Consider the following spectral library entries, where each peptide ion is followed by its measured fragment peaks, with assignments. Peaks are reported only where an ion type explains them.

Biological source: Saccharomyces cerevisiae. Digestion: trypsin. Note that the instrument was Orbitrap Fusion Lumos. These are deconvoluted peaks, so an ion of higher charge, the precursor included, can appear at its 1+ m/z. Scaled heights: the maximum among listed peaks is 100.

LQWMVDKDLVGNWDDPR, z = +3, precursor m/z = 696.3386
242.150 16 b2
244.129 4 int DK
272.172 100 y2
428.230 5 b3
502.227 5 y4
859.370 20 y7
923.436 11 y15^2
958.440 5 y8
1016.488 6 b8
1186.551 9 y10
Estimated probability: 99%

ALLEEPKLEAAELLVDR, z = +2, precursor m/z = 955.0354
185.128 8 b2
298.213 7 b3
314.170 2 int LEA
339.239 2 int PKL
355.199 2 int EPK
372.176 3 int LEE
389.214 3 y3
399.262 2 a4
427.255 6 b4
468.283 2 int EPKL
502.300 3 y4
528.303 2 a5
556.298 3 b5
610.359 2 int PKLEAA
615.383 3 y5
628.865 4 y11^2
732.907 6 y13-18^2
741.913 3 y13^2
744.422 3 y6
806.430 4 y14^2
815.461 4 y7
862.976 8 y15^2
886.501 11 y8
894.533 3 b8
919.526 2 y16^2
1006.546 11 b9-17
1015.543 23 y9
1023.573 2 b9
1128.628 24 y10
1256.725 8 y11
1353.776 100 y12
1482.818 13 y13
1611.860 13 y14
Estimated probability: 99%

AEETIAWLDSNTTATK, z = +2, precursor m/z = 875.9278
185.093 3 int TT-18
185.129 3 int IA
187.144 5 int TI-28
201.087 33 b2
203.103 3 int TT
213.087 10 int ET-18
215.140 7 int TI
231.098 6 int ET
241.082 2 int EE-18
248.161 10 y2
258.124 6 int AW
259.093 4 int EE
268.166 3 int TIA-18
286.177 3 int TIA
319.198 8 y3
330.130 15 b3
342.130 7 int EET-18
360.141 4 int EET
413.168 33 b4-18
415.220 3 int ETIA
418.158 2 int DSNT
420.246 10 y4
431.179 23 b4
516.268 5 a5
521.294 10 y5
526.252 15 b5-18
544.265 5 b5
597.288 6 b6-18
615.298 4 b6
635.337 6 y6
704.356 4 y7-18
722.370 23 y7
783.368 4 b7-18
801.375 5 b7
819.385 5 y8-18
837.396 43 y8
914.463 3 b8
932.465 7 y9-18
950.480 58 y9
1118.544 8 y10-18
1136.559 76 y10
1189.586 8 y11-18
1190.574 5 y11-17
1207.596 100 y11
1320.678 17 y12
1421.727 6 y13
Estimated probability: 99%

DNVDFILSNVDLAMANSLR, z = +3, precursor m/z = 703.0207
186.124 6 int NV-28
201.123 7 int LS
202.082 15 a2
212.067 7 b2-18
213.051 7 b2-17
214.118 5 int NV
215.102 4 int VD
229.119 4 int DL
230.077 43 b2
235.108 5 int DF-28
261.159 4 int FI
263.103 6 int DF
288.203 5 y2
329.146 12 b3
362.172 8 int VDF
375.236 5 y3
376.187 6 int DFI
416.177 8 a4
427.144 4 b4-17
444.171 8 b4
489.278 28 y4
543.289 6 y5-17
560.316 58 y5
574.214 6 b5-17
591.243 13 b5
687.302 9 b6-17
691.357 91 y6
762.393 90 y7
817.411 12 b7
875.476 42 y8
904.447 6 b8
990.504 100 y9
1089.575 11 y10
1290.646 26 y12
Estimated probability: 99%

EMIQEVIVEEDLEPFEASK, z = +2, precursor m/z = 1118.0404
201.123 2 int EV-28
213.160 1 int VI
217.135 3 int PF-28
229.118 4 int EV
230.113 2 int QE-28
233.096 9 a2
234.145 5 y2
240.098 2 int QE-18
242.150 10 int IQ
243.134 2 int LE
245.129 4 int PF
258.109 16 int QE
261.091 16 b2
305.182 10 y3
339.167 3 int QEV-18
340.150 6 int VEE-18
342.203 4 int EVI
356.164 6 b3-18
357.177 11 int QEV
358.161 5 int VEE
371.193 10 int IQE
373.191 5 int MIQ
374.173 15 b3
416.214 4 y4-18
434.225 7 y4
445.209 8 int PFEA
470.262 6 int IQEV
484.224 5 b4-18
485.212 4 b4-17
502.234 6 b4
532.241 5 int PFEAS
581.293 4 y5
613.265 15 b5-18
631.277 17 b5
660.337 7 y6-18
678.347 100 y6
702.350 2 a6
712.334 6 b6-18
730.345 17 b6
789.378 8 y7-18
807.390 12 y7
825.416 5 b7-18
843.429 8 b7
920.474 13 y8
942.497 2 b8
1035.500 14 y9
1146.531 4 y10-18
1164.544 18 y10
1275.574 5 y11-18
1293.586 38 y11
1374.644 2 y12-18
1392.655 49 y12
1487.725 4 y13-18
1505.739 44 y13
1604.807 17 y14
1733.850 8 y15
1844.896 2 y16-17
1861.911 2 y16
Estimated probability: 99%